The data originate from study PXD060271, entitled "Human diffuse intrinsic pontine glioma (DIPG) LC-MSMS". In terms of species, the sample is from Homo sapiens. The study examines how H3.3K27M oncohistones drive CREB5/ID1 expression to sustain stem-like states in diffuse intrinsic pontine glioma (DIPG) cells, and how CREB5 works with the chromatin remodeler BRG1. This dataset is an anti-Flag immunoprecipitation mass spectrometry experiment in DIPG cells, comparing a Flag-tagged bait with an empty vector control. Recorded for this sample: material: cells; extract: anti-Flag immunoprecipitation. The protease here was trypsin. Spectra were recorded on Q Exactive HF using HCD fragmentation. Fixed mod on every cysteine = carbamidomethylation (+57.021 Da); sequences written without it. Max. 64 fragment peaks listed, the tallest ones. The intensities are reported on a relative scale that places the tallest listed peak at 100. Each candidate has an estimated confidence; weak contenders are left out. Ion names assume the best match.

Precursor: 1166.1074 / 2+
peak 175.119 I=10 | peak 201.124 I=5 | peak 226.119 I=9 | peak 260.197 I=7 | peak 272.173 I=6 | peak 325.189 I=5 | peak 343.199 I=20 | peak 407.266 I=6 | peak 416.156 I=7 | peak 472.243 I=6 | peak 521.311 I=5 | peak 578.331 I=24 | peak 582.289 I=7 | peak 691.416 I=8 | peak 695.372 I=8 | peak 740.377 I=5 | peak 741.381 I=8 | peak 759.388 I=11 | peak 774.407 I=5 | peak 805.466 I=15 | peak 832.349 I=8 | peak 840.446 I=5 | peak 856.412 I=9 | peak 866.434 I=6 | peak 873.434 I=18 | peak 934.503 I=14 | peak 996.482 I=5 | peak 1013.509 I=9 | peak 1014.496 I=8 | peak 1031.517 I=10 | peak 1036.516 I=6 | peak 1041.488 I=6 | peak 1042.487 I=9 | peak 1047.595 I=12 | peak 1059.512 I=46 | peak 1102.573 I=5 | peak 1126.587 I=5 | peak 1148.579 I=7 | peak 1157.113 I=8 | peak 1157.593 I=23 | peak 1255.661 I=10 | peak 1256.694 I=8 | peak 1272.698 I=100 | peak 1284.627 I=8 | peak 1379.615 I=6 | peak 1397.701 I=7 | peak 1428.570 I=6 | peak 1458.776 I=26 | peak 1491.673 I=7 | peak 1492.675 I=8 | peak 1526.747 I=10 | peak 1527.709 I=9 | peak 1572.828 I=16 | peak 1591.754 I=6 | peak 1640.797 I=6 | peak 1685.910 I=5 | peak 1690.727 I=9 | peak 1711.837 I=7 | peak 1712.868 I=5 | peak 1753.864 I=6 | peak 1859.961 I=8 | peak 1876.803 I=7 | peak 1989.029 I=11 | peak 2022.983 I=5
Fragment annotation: 1272.698 [y11] | 1059.512 [b9] | 1458.776 [y12] | 578.331 [y5] | 1157.593 [p-NH3++] | 343.199 [b3] | 873.434 [b8] | 1572.828 [y13] | 805.466 [y7] | 934.503 [y8] | 1047.595 [y9] | 1989.029 [y17] | 759.388 [b7] | 1526.747 [b13] | 1031.517 [a9] | 1255.661 [y11-NH3] | 1042.487 [b9-NH3] | 856.412 [b8-NH3] | 226.119 [int PQ] | 741.381 [b7-H2O] | 1284.627 [b11] | 691.416 [y6] | 695.372 [int PQLENI] | 1859.961 [y16] | 1157.113 [p-H2O++] | 260.197 [y2] | 1397.701 [b12] | 582.289 [int PQLEN] | 1041.488 [b9-H2O] | 1753.864 [b15] | 1036.516 [b18++] | 472.243 [b4] | 1640.797 [b14] | 407.266 [y3] | 325.189 [b3-H2O] | 201.124 [int SL] | 521.311 [y4] | 1685.910 [y14]
Possible peptides:
1) KVN[Deamidated]ESSLNWPQLENIGNFIK 98%
PTMs: deamidation on N3
Precursor mass error: +4.1 ppm
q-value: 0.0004
Protein match: Calponin-3 (CNN3, Q15417)
Protein's organism: Homo sapiens
Observed mass: 2330.200 Da
Residues the ladder does not order: K1-N3, P10-Q11, I19-K20